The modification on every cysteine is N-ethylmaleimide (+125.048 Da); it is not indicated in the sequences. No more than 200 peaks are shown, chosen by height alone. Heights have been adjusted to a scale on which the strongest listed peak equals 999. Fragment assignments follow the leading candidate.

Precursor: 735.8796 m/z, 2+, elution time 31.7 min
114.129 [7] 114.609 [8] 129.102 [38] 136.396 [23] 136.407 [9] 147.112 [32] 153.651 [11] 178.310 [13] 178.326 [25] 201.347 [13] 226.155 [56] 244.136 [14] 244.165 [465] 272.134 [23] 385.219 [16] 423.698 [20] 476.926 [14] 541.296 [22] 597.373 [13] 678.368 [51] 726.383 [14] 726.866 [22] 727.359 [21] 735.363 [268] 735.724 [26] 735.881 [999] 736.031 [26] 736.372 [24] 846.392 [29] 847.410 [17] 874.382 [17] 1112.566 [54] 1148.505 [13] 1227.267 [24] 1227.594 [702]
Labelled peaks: [(147.11, "y1+"), (244.17, "y2+"), (874.38, "y9+"), (678.37, "y13++"), (272.13, "b2+"), (385.22, "b3+"), (597.37, "b5+"), (1112.57, "b11+"), (1227.59, "b12+"), (129.10, "y1-H2O+"), (226.16, "y2-H2O+"), (726.87, "precursor-H2O++"), (735.88, "precursor++")]
Hits:
1. DRILVEAGNSGDPK | 99%
Modifications: none; Formula: C61H103N19O23; Mass error: -1.9 ppm; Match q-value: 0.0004

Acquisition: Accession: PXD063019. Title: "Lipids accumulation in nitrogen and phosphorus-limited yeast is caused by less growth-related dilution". Species in the dataset: Yarrowia lipolytica and Rhodotorula toruloides. Experimental condition: strain: IFO0880; material: cells; method: label-free data-dependent acquisition, Orbitrap Fusion Lumos. The proteins had been digested by trypsin. The spectra were recorded with HCD fragmentation.